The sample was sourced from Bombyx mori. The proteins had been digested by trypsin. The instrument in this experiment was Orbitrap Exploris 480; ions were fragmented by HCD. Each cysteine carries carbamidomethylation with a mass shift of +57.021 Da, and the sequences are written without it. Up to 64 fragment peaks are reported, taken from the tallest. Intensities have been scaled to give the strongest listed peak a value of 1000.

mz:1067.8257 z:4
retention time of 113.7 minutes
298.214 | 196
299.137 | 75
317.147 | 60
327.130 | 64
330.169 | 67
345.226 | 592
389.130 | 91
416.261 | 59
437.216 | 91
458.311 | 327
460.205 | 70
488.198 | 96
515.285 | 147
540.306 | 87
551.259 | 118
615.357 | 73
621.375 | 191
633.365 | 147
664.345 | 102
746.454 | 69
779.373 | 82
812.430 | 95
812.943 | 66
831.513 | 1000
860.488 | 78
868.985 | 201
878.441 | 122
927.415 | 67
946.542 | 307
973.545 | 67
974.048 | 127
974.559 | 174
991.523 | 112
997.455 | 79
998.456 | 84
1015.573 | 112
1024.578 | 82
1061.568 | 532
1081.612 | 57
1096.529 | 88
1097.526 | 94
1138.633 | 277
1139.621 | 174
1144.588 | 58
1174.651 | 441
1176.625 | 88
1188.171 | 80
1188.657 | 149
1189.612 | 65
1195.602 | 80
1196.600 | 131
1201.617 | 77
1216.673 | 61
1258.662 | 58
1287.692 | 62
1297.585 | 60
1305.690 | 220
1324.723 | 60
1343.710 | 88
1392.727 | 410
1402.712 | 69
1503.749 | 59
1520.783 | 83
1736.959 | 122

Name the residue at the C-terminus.
That is arginine (R).

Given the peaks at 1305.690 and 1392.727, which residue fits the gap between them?
A residue mass of 87.032, that of serine (S), matches the observed gap of 87.037.

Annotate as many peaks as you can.
b3 at 298.214, internal-TNT-H2O at 299.137, internal-TNT at 317.147, internal-TID at 330.169, y3 at 345.226, y7++ at 416.261, y4 at 458.311, internal-PITID at 540.306, b6-H2O at 615.357, y5 at 621.375, b6 at 633.365, b7 at 746.454, y7 at 831.513, b9 at 860.488, b16++ at 868.985, y8 at 946.542, b18++ at 974.048, b19-H2O++ at 1015.573, b19++ at 1024.578, y9 at 1061.568, b21++ at 1138.633, y10 at 1174.651, b22++ at 1188.171, b23++ at 1216.673, y11-H2O at 1287.692, y11 at 1305.690, y12 at 1392.727, y13-NH3 at 1503.749, y13 at 1520.783, b16 at 1736.959

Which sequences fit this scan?
LALYTALGGIKPHQCLPITIDVGTNTQSMLDDPLYIGLR - probable
Apparently also in the isolation window: ADSDVPNDILEEQLYNSVVVADYDSAVEK (3+, m/z 1066.51): b4 at 389.130, b5 at 488.198, b9 at 927.415, y9 at 997.455